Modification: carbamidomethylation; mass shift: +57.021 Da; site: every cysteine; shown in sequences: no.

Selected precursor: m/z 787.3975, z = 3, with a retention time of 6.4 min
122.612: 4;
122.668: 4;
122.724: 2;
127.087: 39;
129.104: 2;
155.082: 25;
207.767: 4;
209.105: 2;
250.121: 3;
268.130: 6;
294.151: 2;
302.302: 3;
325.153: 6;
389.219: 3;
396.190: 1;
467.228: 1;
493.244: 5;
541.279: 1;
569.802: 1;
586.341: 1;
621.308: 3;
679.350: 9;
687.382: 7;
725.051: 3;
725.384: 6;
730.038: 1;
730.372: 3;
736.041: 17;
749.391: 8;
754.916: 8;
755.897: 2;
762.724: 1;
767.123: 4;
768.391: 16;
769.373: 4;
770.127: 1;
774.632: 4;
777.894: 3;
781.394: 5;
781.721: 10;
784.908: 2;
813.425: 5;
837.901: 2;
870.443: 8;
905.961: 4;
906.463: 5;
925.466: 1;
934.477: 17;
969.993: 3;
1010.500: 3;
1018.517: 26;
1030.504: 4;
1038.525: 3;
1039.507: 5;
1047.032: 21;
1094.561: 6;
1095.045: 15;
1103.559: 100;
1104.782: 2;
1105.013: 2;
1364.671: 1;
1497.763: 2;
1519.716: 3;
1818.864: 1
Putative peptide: GPP(ox)GPAGANGAP(ox)GLRGGAGEP(ox)GKNGAK
Confidence: 0.40
Not ruled out: none in contention
Precursor neutral mass: 2359.171 Da
Ion assignments:
389.219  y4
687.382  y7
1497.763  y16
749.391  y16++
784.908  y17++
813.425  y18++
870.443  y19++
905.961  y20++
934.477  y21++
969.993  y22++
1018.517  y23++
1047.032  y24++
1103.559  y25++
736.041  y25+++
768.391  y26+++
155.082  b2
268.130  b3
325.153  b4
493.244  b6
621.308  b8
129.104  y1-H2O
925.466  y21-H2O++
1038.525  y24-NH3++
1094.561  y25-H2O++
1095.045  y25-NH3++
250.121  b3-H2O
127.087  a2
781.394  p-H2O+++
781.721  p-NH3+++
396.190  int P(ox)GPAG
467.228  int P(ox)GPAGA
541.279  int P(ox)GKNGA
906.463  y20++ iso1

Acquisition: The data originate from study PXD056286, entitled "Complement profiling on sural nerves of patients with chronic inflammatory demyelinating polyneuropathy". Taxonomy: Homo sapiens. Proteolysis was carried out with trypsin. The fragmentation method was HCD, and the measurements were made on Q Exactive HF.